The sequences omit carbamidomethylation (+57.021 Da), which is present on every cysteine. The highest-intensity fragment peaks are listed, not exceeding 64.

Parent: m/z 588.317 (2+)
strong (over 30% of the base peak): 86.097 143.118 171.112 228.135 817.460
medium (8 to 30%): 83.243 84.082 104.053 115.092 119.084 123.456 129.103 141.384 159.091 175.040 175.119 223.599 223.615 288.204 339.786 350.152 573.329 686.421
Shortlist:
  GLGMMLGVELR (0.99)
Chemical formula: C50H90N14O14S2
Monoisotopic mass: 1174.6202 Da
Protein: Acetylornithine and succinylornithine aminotransferase (argD1, A0A060HL43)
Species: Nitrososphaera viennensis
Order not fixed by the main ion series: G1-L2, G7-E9
Identified fragments:
| m/z | ion |
|---|---|
| 86.097 | imm. L/I |
| 104.053 | imm. M |
| 143.118 | a2 |
| 171.112 | b2 |
| 175.119 | y1 |
| 228.135 | b3 |
| 288.204 | y2 |
| 573.329 | y5 |
| 686.421 | y6 |
| 817.460 | y7 |

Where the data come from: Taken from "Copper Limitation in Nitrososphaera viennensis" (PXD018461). organism=Nitrososphaera viennensis EN76. Conditions of this sample: strain: EN76; material: cells; treatment: copper limitation (TETA chelator); time: 13 days; extract: TRIzol protein extract. The digesting enzyme was trypsin. MS used: Q Exactive Plus. Fragment peaks have been charge-reduced to 1+ wherever their charge could be determined.